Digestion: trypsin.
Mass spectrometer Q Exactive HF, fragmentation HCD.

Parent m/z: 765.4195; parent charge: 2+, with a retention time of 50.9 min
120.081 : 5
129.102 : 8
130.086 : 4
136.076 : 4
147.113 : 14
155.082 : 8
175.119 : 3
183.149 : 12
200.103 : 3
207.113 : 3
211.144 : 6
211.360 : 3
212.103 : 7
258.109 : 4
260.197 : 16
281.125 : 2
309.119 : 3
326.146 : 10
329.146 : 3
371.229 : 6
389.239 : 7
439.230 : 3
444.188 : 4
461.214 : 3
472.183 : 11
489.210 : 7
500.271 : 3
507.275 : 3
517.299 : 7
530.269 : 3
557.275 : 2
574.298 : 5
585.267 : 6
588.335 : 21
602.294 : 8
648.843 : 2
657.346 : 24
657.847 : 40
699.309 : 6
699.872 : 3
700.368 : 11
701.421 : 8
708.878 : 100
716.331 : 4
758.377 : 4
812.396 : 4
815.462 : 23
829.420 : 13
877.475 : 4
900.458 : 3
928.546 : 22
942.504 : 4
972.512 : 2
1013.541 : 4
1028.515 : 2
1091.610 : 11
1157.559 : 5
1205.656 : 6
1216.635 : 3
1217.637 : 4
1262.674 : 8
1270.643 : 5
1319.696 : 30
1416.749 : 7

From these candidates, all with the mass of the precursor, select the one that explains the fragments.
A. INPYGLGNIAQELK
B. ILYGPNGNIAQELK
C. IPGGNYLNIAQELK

Choice C, IPGGNYLNIAQELK. The b and y ion matches total 14 for A, 13 for B and 21 for C.

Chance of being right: 0.99
Assignments: 147.113 -> y(1) | 260.197 -> y(2) | 389.239 -> y(3) | 517.299 -> y(4) | 588.335 -> y(5) | 701.421 -> y(6) | 815.462 -> y(7) | 928.546 -> y(8) | 1091.610 -> y(9) | 1205.656 -> y(10) | 1262.674 -> y(11) | 1319.696 -> y(12) | 1416.749 -> y(13) | 708.878 -> y(13)(2+) | 211.144 -> b(2) | 439.230 -> b(5) | 602.294 -> b(6) | 829.420 -> b(8) | 942.504 -> b(9) | 1013.541 -> b(10) | 1270.643 -> b(12) | 129.102 -> y(1)-H2O | 130.086 -> y(1)-NH3 | 371.229 -> y(3)-H2O | 500.271 -> y(4)-NH3 | 699.872 -> y(13)-H2O(2+) | 700.368 -> y(13)-NH3(2+) | 585.267 -> b(6)-NH3 | 812.396 -> b(8)-NH3 | 183.149 -> a(2) | 574.298 -> a(6) | 155.082 -> int. PG | 200.103 -> int. AQ | 212.103 -> int. PGG | 258.109 -> int. QE | 326.146 -> int. PGGN | 329.146 -> int. AQE | 489.210 -> int. PGGNY | 136.076 -> imm. Y